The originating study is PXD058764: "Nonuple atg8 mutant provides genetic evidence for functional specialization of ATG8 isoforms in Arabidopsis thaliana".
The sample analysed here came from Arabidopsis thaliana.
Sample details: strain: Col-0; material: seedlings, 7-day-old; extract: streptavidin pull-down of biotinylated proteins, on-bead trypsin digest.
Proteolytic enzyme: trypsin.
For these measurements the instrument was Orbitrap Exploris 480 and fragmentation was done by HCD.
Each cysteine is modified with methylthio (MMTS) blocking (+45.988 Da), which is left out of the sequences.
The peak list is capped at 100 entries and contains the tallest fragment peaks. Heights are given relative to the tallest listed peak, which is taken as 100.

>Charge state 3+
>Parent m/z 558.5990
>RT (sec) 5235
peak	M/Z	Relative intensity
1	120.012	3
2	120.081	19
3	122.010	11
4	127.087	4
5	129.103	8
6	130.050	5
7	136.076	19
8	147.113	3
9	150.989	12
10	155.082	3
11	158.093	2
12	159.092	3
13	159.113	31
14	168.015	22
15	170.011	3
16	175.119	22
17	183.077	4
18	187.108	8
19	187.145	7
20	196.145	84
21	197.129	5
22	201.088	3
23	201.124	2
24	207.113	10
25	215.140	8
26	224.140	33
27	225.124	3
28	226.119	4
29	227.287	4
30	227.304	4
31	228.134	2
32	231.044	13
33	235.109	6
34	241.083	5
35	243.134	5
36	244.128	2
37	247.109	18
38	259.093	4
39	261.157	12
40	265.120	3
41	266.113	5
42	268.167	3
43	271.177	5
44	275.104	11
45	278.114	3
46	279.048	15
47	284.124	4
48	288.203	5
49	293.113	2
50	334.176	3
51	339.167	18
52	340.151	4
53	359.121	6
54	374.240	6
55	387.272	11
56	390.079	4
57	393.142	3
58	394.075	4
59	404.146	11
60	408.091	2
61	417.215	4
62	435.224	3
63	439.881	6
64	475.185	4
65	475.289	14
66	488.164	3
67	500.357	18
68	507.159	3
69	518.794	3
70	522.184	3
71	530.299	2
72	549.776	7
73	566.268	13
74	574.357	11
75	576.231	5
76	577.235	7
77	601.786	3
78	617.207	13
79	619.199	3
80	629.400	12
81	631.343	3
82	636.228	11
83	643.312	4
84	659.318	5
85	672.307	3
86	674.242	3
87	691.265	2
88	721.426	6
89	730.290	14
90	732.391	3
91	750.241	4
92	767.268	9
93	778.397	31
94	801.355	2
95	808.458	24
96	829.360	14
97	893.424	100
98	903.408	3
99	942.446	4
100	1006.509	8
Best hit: YNDENMVSFVTLNK (0.99)
Modified residues: none
Precursor mass error: -0.9 ppm
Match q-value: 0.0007
Neutral mass: 1672.775 Da
Order not fixed by the main ion series: Y1-N2
Matched peaks: 120.081 is imm F | 129.103 is y1-H2O | 136.076 is imm Y | 147.113 is y1 | 244.128 is y2-NH3 | 261.157 is y2 | 278.114 is b2 | 374.240 is y3 | 393.142 is b3 | 475.289 is y4 | 522.184 is b4 | 574.357 is y5 | 619.199 is b5-NH3 | 636.228 is b5 | 721.426 is y6 | 750.241 is b6-NH3 | 767.268 is b6 | 808.458 is y7